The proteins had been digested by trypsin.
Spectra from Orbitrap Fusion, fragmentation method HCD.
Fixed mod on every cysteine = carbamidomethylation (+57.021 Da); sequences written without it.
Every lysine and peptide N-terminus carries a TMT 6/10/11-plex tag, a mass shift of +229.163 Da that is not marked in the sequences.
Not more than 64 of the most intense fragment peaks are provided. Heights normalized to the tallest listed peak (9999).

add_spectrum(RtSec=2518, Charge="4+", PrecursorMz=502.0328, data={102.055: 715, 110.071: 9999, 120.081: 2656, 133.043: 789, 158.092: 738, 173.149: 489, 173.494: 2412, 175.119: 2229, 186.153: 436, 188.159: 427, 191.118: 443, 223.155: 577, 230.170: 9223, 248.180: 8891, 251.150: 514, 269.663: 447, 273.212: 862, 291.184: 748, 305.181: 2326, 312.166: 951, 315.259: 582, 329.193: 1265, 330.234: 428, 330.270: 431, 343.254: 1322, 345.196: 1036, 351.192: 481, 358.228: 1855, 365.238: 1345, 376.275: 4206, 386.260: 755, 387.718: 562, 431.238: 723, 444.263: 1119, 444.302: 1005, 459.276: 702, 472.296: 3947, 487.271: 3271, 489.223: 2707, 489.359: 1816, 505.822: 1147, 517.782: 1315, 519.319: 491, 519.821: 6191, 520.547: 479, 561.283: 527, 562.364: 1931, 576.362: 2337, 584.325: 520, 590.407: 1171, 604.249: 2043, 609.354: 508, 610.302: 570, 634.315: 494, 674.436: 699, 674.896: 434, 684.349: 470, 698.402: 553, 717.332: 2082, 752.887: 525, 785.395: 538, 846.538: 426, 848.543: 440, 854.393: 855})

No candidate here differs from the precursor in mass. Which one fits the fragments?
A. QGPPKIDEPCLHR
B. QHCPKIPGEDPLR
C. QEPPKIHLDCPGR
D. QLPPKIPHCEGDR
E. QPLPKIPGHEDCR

The answer is C, QEPPKIHLDCPGR. Ion matches (b and y): 3 for A, 2 for B, 11 for C, 2 for D and 3 for E.

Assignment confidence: firm, 99%
Fragment ions:
y1 175.119
y3 329.193
y4 489.223
y5 604.249
y6 717.332
y7 854.393
b1 358.228
b2 487.271
b3 584.325
b5^2 519.821
b6^2 576.362
y1-NH3 158.092
y3-NH3 312.166
a1 330.234
a2 459.276
immonium E 102.055
immonium H 110.071
immonium C(cam) 133.043
whole tag 230.170